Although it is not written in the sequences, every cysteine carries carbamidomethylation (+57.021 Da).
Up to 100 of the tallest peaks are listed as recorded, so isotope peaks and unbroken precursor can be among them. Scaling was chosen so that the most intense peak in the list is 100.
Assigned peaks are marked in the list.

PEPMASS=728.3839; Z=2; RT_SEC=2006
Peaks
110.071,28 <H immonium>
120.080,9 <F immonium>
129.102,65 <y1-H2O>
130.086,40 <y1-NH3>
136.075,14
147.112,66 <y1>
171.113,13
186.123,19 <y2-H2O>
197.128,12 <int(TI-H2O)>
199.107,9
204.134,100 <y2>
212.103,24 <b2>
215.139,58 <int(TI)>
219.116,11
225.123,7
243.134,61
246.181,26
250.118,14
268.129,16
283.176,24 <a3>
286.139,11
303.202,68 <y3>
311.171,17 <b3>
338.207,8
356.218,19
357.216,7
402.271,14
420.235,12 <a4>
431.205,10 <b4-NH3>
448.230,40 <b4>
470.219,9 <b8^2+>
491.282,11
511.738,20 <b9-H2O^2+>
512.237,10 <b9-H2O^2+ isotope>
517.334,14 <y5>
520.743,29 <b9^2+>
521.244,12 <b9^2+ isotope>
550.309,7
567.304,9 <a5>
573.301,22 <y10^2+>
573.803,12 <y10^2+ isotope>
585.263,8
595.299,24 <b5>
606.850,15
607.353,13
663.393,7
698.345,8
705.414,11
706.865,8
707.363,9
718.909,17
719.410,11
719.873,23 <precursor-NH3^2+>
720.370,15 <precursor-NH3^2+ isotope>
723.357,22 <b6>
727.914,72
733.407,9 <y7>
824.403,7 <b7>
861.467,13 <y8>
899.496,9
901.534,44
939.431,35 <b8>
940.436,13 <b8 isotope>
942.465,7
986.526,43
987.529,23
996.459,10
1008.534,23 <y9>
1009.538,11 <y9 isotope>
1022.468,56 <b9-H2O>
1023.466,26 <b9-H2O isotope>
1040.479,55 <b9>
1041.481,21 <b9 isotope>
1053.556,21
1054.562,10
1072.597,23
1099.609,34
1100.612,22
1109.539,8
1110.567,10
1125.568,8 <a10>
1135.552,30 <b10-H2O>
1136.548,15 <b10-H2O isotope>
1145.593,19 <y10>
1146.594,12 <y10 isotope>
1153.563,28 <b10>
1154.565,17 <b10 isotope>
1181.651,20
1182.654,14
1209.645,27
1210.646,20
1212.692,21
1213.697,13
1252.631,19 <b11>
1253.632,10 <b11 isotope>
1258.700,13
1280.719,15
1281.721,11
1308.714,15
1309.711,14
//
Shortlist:
* [Delta:H(2)C(2)]-QGVHFQTDTIVGK - 90%
Modifications: an acetaldehyde adduct on the N-terminus
Theoretical neutral mass: 1454.7518 Da
Precursor error: +1.0 ppm
Matched intensity: 59%
Bonds covered: 11 of 12

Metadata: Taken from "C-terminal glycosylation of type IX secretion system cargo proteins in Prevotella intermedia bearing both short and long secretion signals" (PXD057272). organism=Prevotella intermedia ATCC 25611 = DSM 20706. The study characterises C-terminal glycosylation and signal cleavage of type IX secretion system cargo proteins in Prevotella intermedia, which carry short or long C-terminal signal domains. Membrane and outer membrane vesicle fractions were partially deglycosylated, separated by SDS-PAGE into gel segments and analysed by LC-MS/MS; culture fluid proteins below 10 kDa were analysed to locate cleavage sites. Enzyme used for proteolysis: trypsin. Spectrometer: Orbitrap Fusion Lumos.